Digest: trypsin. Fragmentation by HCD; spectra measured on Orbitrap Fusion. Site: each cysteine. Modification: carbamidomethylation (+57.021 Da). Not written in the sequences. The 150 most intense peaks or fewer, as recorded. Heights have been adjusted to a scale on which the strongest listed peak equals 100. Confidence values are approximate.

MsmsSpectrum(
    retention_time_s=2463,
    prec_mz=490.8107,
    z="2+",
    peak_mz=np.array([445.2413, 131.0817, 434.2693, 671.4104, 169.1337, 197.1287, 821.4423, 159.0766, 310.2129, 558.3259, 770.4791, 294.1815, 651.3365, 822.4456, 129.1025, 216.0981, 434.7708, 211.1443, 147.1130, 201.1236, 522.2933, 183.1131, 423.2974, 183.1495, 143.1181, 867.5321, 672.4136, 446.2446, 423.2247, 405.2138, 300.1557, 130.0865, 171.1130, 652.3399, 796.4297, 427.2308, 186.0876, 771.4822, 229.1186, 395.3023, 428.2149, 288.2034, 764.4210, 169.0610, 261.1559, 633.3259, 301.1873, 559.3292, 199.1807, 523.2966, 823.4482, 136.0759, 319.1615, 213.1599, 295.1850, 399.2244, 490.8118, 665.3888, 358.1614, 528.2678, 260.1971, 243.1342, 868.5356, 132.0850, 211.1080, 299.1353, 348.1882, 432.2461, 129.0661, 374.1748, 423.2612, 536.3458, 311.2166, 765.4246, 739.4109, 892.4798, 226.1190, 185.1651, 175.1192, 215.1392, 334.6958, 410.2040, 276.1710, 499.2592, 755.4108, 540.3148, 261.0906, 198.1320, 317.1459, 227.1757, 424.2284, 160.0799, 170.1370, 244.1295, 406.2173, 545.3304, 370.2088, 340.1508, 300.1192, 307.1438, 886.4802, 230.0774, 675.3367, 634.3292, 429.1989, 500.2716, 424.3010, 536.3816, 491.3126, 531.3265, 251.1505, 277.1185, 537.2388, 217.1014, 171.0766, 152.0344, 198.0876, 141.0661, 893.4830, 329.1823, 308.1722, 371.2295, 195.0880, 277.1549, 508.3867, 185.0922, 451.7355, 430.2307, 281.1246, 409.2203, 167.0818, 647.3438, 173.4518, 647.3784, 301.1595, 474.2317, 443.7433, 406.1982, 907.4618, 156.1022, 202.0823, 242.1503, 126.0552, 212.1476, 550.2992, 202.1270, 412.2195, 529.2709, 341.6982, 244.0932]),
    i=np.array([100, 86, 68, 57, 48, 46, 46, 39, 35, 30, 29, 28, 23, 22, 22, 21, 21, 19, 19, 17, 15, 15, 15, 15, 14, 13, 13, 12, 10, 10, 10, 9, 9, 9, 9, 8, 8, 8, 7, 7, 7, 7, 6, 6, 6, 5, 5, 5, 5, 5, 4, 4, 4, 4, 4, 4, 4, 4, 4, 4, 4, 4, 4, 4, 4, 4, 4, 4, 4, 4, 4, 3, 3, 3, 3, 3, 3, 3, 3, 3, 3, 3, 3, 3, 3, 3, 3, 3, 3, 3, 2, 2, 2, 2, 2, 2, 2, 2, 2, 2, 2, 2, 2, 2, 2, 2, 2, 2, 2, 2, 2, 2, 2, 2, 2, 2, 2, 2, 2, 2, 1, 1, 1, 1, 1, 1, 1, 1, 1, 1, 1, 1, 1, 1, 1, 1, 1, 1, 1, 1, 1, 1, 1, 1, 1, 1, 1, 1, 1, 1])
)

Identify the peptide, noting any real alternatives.
IPVIIPSNK (prob. 0.99)

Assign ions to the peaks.
445.24 y4, 434.27 y8^2, 671.41 y6, 310.21 b3, 558.33 y5, 770.48 y7, 129.10 y1-18, 434.77 y8^2+i, 211.14 b2, 147.11 y1, 423.30 b4, 183.15 a2, 867.53 y8, 672.41 y6+i, 446.24 y4+i, 130.09 y1-17, 427.23 y4-18, 771.48 y7+i, 395.30 a4, 428.21 y4-17, 261.16 y2, 559.33 y5+i, 490.81 precursor^2, 868.54 y8+i, 299.14 int PSN, 348.19 y3, 311.22 b3+i, 540.31 y5-18, 244.13 y2-17, 424.30 b4+i, 536.38 b5, 491.31 precursor^2+i, 508.39 a5, 281.12 int PSN-18, 212.15 b2+i, 412.22 int IPSN
Apparently also in the isolation window: SAGLEVEFK, charge 2, m/z 490.26; its peaks: 159.08 b2, 216.10 b3, 294.18 y2, 329.18 b4, 423.22 y3, 522.29 y4, 651.34 y5, 764.42 y6, 821.44 y7, 892.48 y8